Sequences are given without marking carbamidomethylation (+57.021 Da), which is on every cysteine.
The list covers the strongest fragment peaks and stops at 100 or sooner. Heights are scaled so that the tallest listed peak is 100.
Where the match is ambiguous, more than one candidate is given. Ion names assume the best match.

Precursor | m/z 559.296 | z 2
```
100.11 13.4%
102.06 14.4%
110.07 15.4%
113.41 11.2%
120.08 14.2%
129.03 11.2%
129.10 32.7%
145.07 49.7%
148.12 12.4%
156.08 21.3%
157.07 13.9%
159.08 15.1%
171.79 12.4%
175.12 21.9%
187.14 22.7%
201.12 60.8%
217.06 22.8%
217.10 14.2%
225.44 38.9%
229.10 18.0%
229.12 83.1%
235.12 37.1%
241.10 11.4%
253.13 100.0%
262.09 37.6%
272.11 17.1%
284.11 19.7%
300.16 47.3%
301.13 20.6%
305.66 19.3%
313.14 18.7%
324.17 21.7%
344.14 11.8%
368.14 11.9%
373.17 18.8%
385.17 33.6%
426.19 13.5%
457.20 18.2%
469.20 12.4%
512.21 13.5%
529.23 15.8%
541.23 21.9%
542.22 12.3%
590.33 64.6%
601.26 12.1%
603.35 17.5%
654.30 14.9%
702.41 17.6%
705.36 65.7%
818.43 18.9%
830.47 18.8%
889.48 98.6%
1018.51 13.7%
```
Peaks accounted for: 102.06 imm E; 175.12 y1; 201.12 a2; 229.12 b2; 300.16 b3; 590.33 y5; 705.36 y6; 818.43 y7; 889.48 y8; 1018.51 y9
Candidate: VEALDSLQSR
Certainty: high, 99%
Also possible: n/a
Theoretical neutral mass: 1116.5775 Da
Intensity explained: 35%
Observed mass: 1116.577 Da

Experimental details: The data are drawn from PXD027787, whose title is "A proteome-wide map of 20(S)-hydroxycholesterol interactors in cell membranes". The sample is from Mus musculus. A biotinylated, photoreactive chemoproteomics probe mimicking the osteogenic oxysterol 20(S)-hydroxycholesterol was used to map its protein interactors in membranes of living mouse fibroblasts. Probe pulldowns with competition by 20(S)-hydroxycholesterol and related sterols were quantified by TMT multiplexing or label-free analysis. Biotinylated probe pulldowns from NIH3T3 cell lysates; on-bead reduction, alkylation and trypsin digestion; C18 stage-tip desalting; TMT6/TMT10 labelling or label-free; Orbitrap Eclipse with real-time search and Q Exactive HF. The peptides come from proteins digested with trypsin. MS2 fragmentation method: HCD.